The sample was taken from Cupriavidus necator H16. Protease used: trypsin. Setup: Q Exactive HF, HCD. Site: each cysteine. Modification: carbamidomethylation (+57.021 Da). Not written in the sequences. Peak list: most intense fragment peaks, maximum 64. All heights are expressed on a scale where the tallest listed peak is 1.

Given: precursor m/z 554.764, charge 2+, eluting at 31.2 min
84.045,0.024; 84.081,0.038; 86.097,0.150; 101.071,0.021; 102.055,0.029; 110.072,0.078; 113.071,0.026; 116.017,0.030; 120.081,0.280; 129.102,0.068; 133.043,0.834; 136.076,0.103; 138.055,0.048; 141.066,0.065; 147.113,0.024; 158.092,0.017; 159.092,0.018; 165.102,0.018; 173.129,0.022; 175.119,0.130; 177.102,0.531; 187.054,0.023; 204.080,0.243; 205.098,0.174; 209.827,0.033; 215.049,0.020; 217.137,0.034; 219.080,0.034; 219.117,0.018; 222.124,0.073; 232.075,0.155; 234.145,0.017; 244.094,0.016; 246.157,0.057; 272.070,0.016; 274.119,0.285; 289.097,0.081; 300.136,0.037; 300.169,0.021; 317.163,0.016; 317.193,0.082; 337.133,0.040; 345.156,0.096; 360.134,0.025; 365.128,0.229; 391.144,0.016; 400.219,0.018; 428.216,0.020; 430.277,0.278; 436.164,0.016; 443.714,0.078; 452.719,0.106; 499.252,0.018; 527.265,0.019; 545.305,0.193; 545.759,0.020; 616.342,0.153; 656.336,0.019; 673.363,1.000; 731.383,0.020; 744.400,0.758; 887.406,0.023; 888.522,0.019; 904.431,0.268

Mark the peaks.
175.119 [y1 +R], 246.157 [y2 +A], 317.193 [y3 +A], 430.277 [y4 +L], 545.305 [y5 +D], 616.342 [y6 +A], 673.363 [y7 +G], 744.400 [y8 +A], 904.431 [y9 +C], 452.719 [y9²⁺], 205.098 [b2 +GF], 365.128 [b3 +C], 436.164 [b4 +A], 158.092 [y1-NH3], 300.169 [y3-NH3], 656.336 [y7-NH3], 887.406 [y9-NH3], 443.714 [y9-H2O²⁺], 177.102 [a2], 337.133 [a3], 545.759 [precursor-H2O²⁺], 204.080 [internal CA-CO], 232.075 [internal CA], 244.094 [internal GAD], 289.097 [internal CAG], 360.134 [internal CAGA], 86.097 [immonium L/I], 120.081 [immonium F], 133.043 [immonium C(cam)]

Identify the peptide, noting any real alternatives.
GFCAGADLAAR, 99%

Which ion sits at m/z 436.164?
The ion b4 accounts for m/z 436.164: the first 4 residues (GFCA), charge 1+.

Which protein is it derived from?
2-(1,2-epoxy-1,2-dihydrophenyl)acetyl-CoA isomerase (H16_A3593, Q0K5S0), residues 59 to 69.

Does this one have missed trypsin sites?
No, none.

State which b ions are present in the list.
b2, b3 and b4.